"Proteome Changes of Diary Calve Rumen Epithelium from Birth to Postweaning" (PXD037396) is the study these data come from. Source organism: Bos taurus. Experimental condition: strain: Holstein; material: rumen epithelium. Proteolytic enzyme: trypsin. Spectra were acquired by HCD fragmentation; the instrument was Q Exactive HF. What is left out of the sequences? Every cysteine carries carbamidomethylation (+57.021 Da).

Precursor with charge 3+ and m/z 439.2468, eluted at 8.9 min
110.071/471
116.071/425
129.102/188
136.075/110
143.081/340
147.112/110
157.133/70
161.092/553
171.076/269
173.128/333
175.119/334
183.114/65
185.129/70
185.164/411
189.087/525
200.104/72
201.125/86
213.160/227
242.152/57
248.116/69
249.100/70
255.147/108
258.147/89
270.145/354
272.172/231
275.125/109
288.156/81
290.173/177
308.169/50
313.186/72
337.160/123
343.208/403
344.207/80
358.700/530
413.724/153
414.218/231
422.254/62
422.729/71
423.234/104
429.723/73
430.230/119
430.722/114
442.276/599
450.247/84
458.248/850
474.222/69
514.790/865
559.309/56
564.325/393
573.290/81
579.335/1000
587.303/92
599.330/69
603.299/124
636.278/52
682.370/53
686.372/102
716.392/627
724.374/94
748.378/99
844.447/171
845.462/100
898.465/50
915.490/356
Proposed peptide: STVIAQHHVAPR
Confidence: high, 99%
Other possibilities: none close
Modifications: none | Elemental formula: C57H94N20O16 | Theoretical neutral mass: 1314.7157 Da | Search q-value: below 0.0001 | Observed mass: 1314.719 Da | Stretches of unproven order: S1-T2
Matched peaks:
110.071: H immonium
157.133: IA-CO internal
161.092: a2
171.076: b2-H2O
173.128: TV-CO internal
175.119: y1
183.114: TV-H2O internal
185.129: IA internal
185.164: VI-CO internal
189.087: b2
200.104: AQ internal
201.125: TV internal
213.160: VI internal
255.147: y2-NH3
270.145: b3-H2O
272.172: y2
275.125: HH internal
288.156: b3
290.173: y5(2+)
308.169: HVA internal
313.186: IAQ internal
337.160: AQH internal
343.208: y3
358.700: y6(2+)
414.218: y7-NH3(2+)
422.729: y7(2+)
442.276: y4
450.247: IAQH internal
458.248: y8(2+)
474.222: AQHH internal
514.790: y9(2+)
564.325: y10(2+)
579.335: y5
716.392: y6
844.447: y7
898.465: y8-NH3
915.490: y8